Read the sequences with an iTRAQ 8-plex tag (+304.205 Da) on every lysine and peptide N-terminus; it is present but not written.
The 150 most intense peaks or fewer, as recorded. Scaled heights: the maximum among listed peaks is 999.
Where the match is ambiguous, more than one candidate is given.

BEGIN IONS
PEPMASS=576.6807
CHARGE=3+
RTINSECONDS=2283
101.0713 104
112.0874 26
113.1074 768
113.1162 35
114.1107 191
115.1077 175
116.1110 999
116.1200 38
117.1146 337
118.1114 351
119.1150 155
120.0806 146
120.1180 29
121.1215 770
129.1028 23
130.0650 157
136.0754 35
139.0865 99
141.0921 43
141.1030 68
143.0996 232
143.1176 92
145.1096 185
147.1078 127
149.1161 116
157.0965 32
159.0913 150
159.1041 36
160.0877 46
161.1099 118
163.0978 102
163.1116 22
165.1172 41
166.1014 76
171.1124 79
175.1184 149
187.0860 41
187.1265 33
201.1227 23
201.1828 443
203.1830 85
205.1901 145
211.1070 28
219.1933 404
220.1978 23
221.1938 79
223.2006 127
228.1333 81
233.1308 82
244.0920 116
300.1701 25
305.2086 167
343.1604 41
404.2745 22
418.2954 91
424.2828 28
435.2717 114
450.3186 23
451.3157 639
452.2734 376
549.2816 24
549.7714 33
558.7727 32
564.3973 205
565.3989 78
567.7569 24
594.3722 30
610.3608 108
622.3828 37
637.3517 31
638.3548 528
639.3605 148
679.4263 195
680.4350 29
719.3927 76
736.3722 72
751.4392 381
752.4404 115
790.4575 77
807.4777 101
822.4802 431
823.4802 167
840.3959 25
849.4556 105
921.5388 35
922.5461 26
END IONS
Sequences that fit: {"FWLAVQDLK": "secure"}
Modified residues: only the fixed ones
Calculated mass: 1727.0232 Da
Precursor mass error: -1.7 ppm
Explained intensity: 67%
Cleavages seen: 8 of 8
Observed mass: 1727.020 Da
Residues whose order the peaks leave open: none
Explained peaks: 451.3157 = y_1 | 564.3973 = y_2 | 679.4263 = y_3 | 807.4777 = y_4 | 452.2734 = b_1 | 638.3548 = b_2 | 751.4392 = b_3 | 822.4802 = b_4 | 921.5388 = b_5 | 790.4575 = y_4-NH3 | 424.2828 = a_1 | 610.3608 = a_2 | 143.1176 = AV-CO internal | 171.1124 = AV internal | 228.1333 = VQ internal | 244.0920 = QD internal | 300.1701 = WL internal | 343.1604 = VQD internal | 101.0713 = Imm-Q | 159.0913 = Imm-W | 305.2086 = whole tag | 113.1074 = reporter ion | 113.1162 = reporter ion | 114.1107 = reporter ion | 115.1077 = reporter ion | 116.1110 = reporter ion | 116.1200 = reporter ion | 117.1146 = reporter ion | 118.1114 = reporter ion | 119.1150 = reporter ion | 120.1180 = reporter ion | 121.1215 = reporter ion | 565.3989 = y_2 iso1 | 639.3605 = b_2 iso1 | 680.4350 = y_3 iso1 | 752.4404 = b_3 iso1 | 823.4802 = b_4 iso1 | 922.5461 = b_5 iso1

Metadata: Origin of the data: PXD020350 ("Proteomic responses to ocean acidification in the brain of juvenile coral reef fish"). The biological source of the sample is Acanthochromis polyacanthus. The sample: material: whole brain; time: juvenile, 5 weeks old; extract: protein, tryptic peptides, SCX fractionated; mixed channels: control and elevated CO2 (short-term, long-term, inter-generational) for sensitive and tolerant parental phenotypes. Digest: trypsin. Acquisition was done on Q Exactive HF.